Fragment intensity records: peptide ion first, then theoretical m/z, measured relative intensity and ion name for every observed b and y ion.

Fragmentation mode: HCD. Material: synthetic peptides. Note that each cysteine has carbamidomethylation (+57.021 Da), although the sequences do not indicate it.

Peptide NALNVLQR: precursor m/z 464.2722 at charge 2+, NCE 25
(629.373,100) = y5
(742.457,88) = y6
(186.087,45) = b2
(299.171,34) = b3
(416.262,32) = y3
(515.330,22) = y4
(303.178,10) = y2
(175.119,8) = y1
(371.732,7) = y6 2+
(413.214,6) = b4
(512.283,5) = b5
(813.494,5) = y7
(753.425,4) = b7
(407.251,3) = y7 2+

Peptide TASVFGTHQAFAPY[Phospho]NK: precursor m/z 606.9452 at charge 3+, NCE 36
(601.238,100) = y4
(173.092,48) = b2
(672.275,29) = y5
(261.156,17) = y2
(890.381,16) = y7
(819.344,15) = y6
(730.822,13) = y12 2+
(260.124,12) = b3
(147.113,11) = y1
(504.185,10) = y3
(578.253,9) = y9 2+
(657.287,5) = y11 2+
(301.123,4) = y4 2+
(823.872,4) = y14 2+
(1155.498,4) = y9
(628.777,3) = y10 2+
(780.356,3) = y13 2+

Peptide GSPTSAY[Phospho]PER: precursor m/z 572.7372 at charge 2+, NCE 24
(500.710,100) = y8 2+
(802.313,12) = y6
(715.281,6) = y5
(903.361,5) = y7
(401.214,4) = y3
(644.244,4) = y4
(343.161,3) = b4
(544.226,2) = y9 2+
(1000.414,2) = y8
(145.061,1) = b2
(175.119,1) = y1
(430.193,1) = b5
(744.260,1) = b7

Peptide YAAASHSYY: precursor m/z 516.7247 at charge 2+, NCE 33
(235.108,100) = b2
(798.342,82) = y7
(182.081,59) = y1
(869.379,46) = y8
(569.235,31) = y4
(656.267,24) = y5
(727.305,24) = y6
(688.305,21) = b7
(306.145,19) = b3
(851.368,15) = b8
(345.145,8) = y2
(344.656,4) = b7 2+

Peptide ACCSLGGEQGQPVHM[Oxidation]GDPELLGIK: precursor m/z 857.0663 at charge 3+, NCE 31
(769.482,100) = y7
(232.075,75) = b2
(317.218,39) = y3
(989.489,37) = y19 2+
(711.376,29) = y13 2+
(430.302,23) = y4
(147.113,19) = y1
(392.106,19) = b3
(613.316,18) = y11 2+
(1421.746,18) = y13
(941.530,17) = y9
(543.386,16) = y5
(1089.547,15) = y21 2+
(1225.625,12) = y11
(960.978,11) = y18 2+
(1088.566,11) = y10
(803.917,10) = y15 2+
(260.197,8) = y2
(1046.031,8) = y20 2+
(1169.562,8) = y22 2+
(479.138,7) = b4
(159.113,6) = y3 2+
(867.946,4) = y16 2+
(932.467,4) = y17 2+
(592.222,3) = b5
(884.509,2) = y8
(1606.826,2) = y15
(1324.693,1) = y12

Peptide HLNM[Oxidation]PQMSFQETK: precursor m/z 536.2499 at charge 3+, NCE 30
(512.229,100) = b4
(870.403,77) = y7
(739.362,73) = y6
(365.193,33) = b3
(652.330,23) = y5
(369.174,22) = b6 2+
(737.340,22) = b6
(256.618,20) = b4 2+
(248.160,18) = y2
(251.150,14) = b2
(505.262,11) = y4
(548.261,11) = y9 2+
(147.113,10) = y1
(377.203,9) = y3
(305.144,8) = b5 2+
(434.694,4) = b7 2+
(868.380,4) = b7
(478.210,2) = b8 2+
(609.281,2) = b5
(998.461,2) = y8
(1095.514,2) = y9
(955.412,1) = b8

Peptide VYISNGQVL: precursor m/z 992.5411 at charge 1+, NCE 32
(263.139,100) = b2
(376.223,24) = b3
(762.378,18) = b7
(634.320,16) = b6
(463.255,14) = b4
(577.298,8) = b5
(231.170,6) = y2
(861.446,5) = b8
(132.102,4) = y1
(359.229,4) = y3

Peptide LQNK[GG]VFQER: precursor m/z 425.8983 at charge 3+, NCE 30
(579.289,100) = y4
(432.220,39) = y3
(678.357,29) = y5
(242.150,22) = b2
(175.119,13) = y1
(304.162,12) = y2
(598.331,9) = b4
(460.751,4) = y6 2+
(697.399,4) = b5
(920.495,4) = y6
(290.148,3) = y4 2+
(299.669,3) = b4 2+
(356.193,3) = b3
(517.773,2) = y7 2+

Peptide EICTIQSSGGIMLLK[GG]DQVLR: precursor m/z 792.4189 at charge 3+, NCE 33
(985.579,100) = y7
(872.495,95) = y6
(1229.703,87) = y9
(1098.663,75) = y8
(630.357,68) = y5
(515.330,37) = y4
(175.119,27) = y1
(1630.895,23) = y14
(288.203,21) = y2
(1456.830,20) = y12
(243.134,18) = b2
(493.293,16) = y7 2+
(1543.862,16) = y13
(815.951,15) = y14 2+
(1399.809,15) = y11
(387.271,14) = y3
(615.355,14) = y9 2+
(879.980,14) = y15 2+
(403.165,13) = b3
(772.435,11) = y13 2+
(504.212,10) = b4
(549.835,10) = y8 2+
(1342.787,10) = y10
(936.522,9) = y16 2+
(436.751,8) = y6 2+
(728.919,7) = y12 2+
(987.046,6) = y17 2+
(1067.061,6) = y18 2+
(1758.953,6) = y15
(671.897,5) = y10 2+
(700.408,5) = y11 2+
(617.296,4) = b5
(1033.462,4) = b10
(1146.546,4) = b11

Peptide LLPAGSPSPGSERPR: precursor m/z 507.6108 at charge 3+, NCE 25
(647.829,100) = y13 2+
(563.784,38) = y11 2+
(599.302,24) = y12 2+
(491.757,16) = y9 2+
(227.175,8) = b2
(535.273,3) = y10 2+

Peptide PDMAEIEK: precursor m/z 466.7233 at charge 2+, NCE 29
(835.387,100) = y7
(720.360,55) = y6
(213.087,42) = b2
(589.319,29) = y5
(147.113,24) = y1
(544.207,19) = b5
(389.239,17) = y3
(276.155,16) = y2
(344.127,12) = b3
(518.282,12) = y4
(657.291,6) = b6
(415.165,5) = b4

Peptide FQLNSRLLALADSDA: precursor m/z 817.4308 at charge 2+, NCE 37
(276.134,100) = b2
(1043.600,60) = b9
(205.082,52) = y2
(746.394,28) = b6
(1156.684,28) = b10
(972.562,24) = b8
(1342.748,24) = b12
(292.114,20) = y3
(1358.727,18) = y13
(859.478,17) = b7
(1227.721,11) = b11
(430.243,10) = b7 2+
(1245.643,10) = y12
(389.218,9) = b3
(407.141,6) = y4
(486.785,6) = b8 2+
(522.303,6) = b9 2+
(478.178,5) = y5
(1131.600,5) = y11
(503.261,2) = b4
(591.262,2) = y6
(590.293,1) = b5
(1429.780,1) = b13

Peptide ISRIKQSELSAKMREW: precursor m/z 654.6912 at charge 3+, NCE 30
(907.445,100) = y7
(820.413,59) = y6
(621.281,57) = y4
(749.376,50) = y5
(510.768,49) = y8 2+
(528.314,37) = b9 2+
(1020.530,36) = y8
(454.226,35) = y7 2+
(471.772,35) = b8 2+
(942.537,34) = b8
(205.097,18) = y1
(598.404,18) = b5
(671.396,17) = b12 2+
(363.735,16) = b6 2+
(571.830,16) = b10 2+
(607.349,15) = b11 2+
(1055.621,15) = b9
(357.224,14) = b3
(726.462,14) = b6
(407.251,13) = b7 2+
(410.710,13) = y6 2+
(375.192,11) = y5 2+
(736.916,10) = b13 2+
(470.309,8) = b4
(490.241,8) = y3
(618.806,8) = y10 2+
(879.488,8) = b15 2+
(924.991,8) = y15 2+
(1149.572,8) = y9
(201.123,7) = b2
(1142.653,6) = b10
(1213.690,6) = b11
(1236.604,6) = y10
(575.290,5) = y9 2+

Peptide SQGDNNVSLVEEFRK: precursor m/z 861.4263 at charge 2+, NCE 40
(1007.552,100) = y8
(450.282,55) = y3
(216.098,45) = b2
(708.367,34) = y5
(807.436,34) = y6
(920.520,29) = y7
(579.325,27) = y4
(147.113,25) = y1
(1106.620,18) = y9
(388.146,15) = b4
(273.119,13) = b3
(1334.706,13) = y11
(1506.755,13) = y13
(1220.663,12) = y10
(303.214,11) = y2